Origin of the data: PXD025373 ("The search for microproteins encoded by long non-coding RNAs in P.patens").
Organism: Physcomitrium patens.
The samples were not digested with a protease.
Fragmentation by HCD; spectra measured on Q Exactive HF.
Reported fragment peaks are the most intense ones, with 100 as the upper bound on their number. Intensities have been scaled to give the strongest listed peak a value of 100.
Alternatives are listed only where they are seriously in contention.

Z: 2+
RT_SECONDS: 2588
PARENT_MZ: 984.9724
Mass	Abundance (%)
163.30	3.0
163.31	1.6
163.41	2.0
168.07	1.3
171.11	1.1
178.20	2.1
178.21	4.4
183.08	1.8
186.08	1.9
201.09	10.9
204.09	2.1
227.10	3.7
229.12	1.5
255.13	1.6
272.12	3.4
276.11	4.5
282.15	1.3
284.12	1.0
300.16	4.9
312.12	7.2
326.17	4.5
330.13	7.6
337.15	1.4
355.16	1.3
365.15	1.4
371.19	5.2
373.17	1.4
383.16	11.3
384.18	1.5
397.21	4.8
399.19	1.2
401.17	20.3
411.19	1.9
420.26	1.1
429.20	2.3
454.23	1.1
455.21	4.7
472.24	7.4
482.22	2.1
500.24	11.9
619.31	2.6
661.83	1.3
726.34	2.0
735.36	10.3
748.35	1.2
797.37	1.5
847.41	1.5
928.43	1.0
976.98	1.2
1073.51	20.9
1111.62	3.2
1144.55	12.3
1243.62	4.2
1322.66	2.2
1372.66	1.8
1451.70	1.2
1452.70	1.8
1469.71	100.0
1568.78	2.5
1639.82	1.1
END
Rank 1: EAEAVPEVAPEVESREVE, probability 99%
PTMs: none
Molecular formula: C83H133N21O34
Theoretical neutral mass: 1967.9324 Da
Precursor mass error: -1.1 ppm
Explained intensity: 85%
Observed mass: 1967.930 Da
Ions assigned: {"171.11": "internal AV", "183.08": "b_2-H2O", "201.09": "b_2", "227.10": "internal PE", "229.12": "y_2-H2O", "272.12": "internal AEA", "282.15": "internal EAV-H2O", "300.16": "internal EAV", "312.12": "b_3-H2O", "326.17": "internal VPE", "330.13": "b_3", "371.19": "internal AEAV", "373.17": "a_4", "383.16": "b_4-H2O", "397.21": "internal EAVP", "401.17": "b_4", "455.21": "internal PEVE", "472.24": "a_5", "482.22": "b_5-H2O", "500.24": "b_5", "619.31": "y_5", "726.34": "b_7", "735.36": "y_13²⁺", "748.35": "y_6", "847.41": "y_7", "1073.51": "y_9", "1144.55": "y_10", "1243.62": "y_11", "1372.66": "y_12", "1451.70": "y_13-H2O", "1452.70": "y_13-NH3", "1469.71": "y_13", "1568.78": "y_14", "1639.82": "y_15"}